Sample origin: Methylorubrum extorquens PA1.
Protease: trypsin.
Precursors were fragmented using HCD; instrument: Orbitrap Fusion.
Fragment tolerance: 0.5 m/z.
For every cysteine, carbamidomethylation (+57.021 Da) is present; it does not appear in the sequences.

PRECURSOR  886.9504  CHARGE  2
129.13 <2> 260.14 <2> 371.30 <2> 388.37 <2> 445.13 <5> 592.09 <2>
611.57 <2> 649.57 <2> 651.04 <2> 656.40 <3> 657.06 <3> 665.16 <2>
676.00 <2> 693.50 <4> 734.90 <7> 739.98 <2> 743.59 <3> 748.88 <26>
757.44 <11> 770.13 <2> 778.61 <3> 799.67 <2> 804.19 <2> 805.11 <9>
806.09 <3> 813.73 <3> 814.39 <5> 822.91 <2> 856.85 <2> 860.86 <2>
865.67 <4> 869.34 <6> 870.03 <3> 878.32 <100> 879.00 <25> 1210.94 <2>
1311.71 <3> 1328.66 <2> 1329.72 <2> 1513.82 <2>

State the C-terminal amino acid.
K (lysine).

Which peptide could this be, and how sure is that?
QGFETHLRETEGQIK - high

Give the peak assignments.
129.13	y1-H2O
260.14	y2
693.50	b12(2+)
757.44	b13(2+)
804.19	y7
805.11	b14-H2O(2+)
878.32	prec-H2O(2+)
1328.66	b11

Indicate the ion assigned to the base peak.
You are looking at prec-H2O(2+) at m/z 878.32, which corresponds to the whole peptide after loss of water.

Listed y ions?
y2 and y7.

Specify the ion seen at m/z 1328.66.
mz=1328.66; ion=b11; description=the first 11 residues (QGFETHLRETE), charge 1+